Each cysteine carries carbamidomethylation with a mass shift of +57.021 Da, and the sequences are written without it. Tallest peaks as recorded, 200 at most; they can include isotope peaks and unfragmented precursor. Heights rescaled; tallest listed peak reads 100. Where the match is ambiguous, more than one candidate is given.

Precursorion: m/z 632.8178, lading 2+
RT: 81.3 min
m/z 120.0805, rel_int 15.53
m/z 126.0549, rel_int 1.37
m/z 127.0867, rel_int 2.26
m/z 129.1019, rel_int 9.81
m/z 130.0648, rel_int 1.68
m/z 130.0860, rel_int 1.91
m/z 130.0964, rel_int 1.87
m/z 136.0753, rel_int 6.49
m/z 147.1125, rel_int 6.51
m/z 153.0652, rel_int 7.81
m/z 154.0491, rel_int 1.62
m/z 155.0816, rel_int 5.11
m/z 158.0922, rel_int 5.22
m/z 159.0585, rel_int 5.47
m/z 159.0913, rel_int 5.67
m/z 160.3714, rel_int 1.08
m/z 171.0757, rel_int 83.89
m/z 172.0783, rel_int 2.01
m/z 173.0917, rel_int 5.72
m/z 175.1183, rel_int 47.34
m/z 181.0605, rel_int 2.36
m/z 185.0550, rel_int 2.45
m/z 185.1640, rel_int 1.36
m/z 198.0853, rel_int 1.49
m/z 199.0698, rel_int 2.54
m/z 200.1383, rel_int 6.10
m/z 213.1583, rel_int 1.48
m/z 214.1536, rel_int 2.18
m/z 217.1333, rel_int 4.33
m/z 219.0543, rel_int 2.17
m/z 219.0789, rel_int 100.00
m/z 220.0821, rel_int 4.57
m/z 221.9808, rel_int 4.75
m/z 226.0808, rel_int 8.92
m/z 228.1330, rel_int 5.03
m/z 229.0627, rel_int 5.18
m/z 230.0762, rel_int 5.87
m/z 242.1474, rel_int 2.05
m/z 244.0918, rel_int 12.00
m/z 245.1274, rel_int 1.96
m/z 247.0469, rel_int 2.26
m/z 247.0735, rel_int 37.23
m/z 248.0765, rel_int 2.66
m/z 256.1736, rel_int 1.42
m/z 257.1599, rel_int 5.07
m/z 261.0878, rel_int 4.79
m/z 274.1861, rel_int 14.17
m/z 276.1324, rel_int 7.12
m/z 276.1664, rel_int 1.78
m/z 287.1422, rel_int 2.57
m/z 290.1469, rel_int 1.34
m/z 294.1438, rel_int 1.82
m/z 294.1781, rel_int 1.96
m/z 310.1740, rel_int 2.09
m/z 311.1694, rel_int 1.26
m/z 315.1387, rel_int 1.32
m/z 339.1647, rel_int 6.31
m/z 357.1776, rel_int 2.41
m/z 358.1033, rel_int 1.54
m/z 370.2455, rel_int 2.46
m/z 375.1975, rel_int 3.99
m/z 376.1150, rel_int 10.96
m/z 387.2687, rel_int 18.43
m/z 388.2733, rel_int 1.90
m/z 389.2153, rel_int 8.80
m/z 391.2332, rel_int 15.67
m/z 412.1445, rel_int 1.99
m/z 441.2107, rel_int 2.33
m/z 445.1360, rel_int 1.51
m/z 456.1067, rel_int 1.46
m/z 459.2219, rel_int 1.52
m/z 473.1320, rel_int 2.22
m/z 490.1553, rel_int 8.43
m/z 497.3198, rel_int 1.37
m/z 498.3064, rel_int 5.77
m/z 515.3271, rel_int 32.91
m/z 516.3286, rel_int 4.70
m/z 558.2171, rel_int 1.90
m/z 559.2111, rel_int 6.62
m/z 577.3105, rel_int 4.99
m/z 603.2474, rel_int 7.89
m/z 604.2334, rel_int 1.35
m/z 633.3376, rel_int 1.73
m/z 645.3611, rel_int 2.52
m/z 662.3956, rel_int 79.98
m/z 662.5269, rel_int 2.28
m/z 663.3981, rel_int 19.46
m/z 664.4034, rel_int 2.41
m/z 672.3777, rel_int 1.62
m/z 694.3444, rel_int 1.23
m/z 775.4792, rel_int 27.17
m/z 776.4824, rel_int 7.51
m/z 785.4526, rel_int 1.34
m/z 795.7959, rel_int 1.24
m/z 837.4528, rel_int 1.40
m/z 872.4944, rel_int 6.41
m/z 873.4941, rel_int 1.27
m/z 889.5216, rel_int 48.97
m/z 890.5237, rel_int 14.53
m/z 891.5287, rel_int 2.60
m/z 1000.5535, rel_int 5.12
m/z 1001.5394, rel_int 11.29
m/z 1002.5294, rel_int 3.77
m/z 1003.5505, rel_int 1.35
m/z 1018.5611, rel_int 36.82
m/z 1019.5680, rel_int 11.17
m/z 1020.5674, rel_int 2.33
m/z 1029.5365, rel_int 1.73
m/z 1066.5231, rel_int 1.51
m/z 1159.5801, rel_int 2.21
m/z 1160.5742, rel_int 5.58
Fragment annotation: y1 = 175.1183, y2 = 274.1861, y3 = 387.2687, y4 = 515.3271, y5 = 662.3956, y6 = 775.4792, y7 = 889.5216, y8 = 1018.5611, b2 = 247.0735, b3 = 376.1150, b4 = 490.1553, b5 = 603.2474, y1-17 = 158.0922, y2-18 = 256.1736, y2-17 = 257.1599, y3-17 = 370.2455, y4-18 = 497.3198, y4-17 = 498.3064, y7-17 = 872.4944, y8-18 = 1000.5535, y8-17 = 1001.5394, b2-18 = 229.0627, b3-18 = 358.1033, b4-17 = 473.1320, a2 = 219.0789, internal LV-28 = 185.1640, internal NL-28 = 200.1383, internal LV = 213.1583, internal QL-28 = 214.1536, internal EN-18 = 226.0808, internal NL = 228.1330, internal QL = 242.1474, internal EN = 244.0918, internal ME = 261.0878, internal FQ = 276.1324, internal ENL-18 = 339.1647, internal ENL = 357.1776, internal LFQ = 389.2153, F immonium = 120.0805, a2 iso1 = 220.0821, b2 iso1 = 248.0765, y3 iso1 = 388.2733, y4 iso1 = 516.3286, y5 iso1 = 663.3981, y5 iso2 = 664.4034, y6 iso1 = 776.4824, y7-17 iso1 = 873.4941, y7 iso1 = 890.5237, y7 iso2 = 891.5287, y8 iso1 = 1019.5680, y8 iso2 = 1020.5674
Call: DMENLFQLVR (0.99)
PTMs: none | Calculated monoisotopic mass: 1263.6282 Da | Share of listed intensity explained: 72% | Backbone bonds with an ion: 8 of 9 | Protein: ATP-dependent (S)-NAD(P)H-hydrate dehydratase (Naxd, Q9CZ42) | Taxon: Mus musculus

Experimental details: Sample: Mus musculus. Sample details: material: male germ cells; fraction: fraction 3. Proteolysis was carried out with trypsin. Peptides were fragmented with HCD and the spectra were recorded on Q Exactive HF.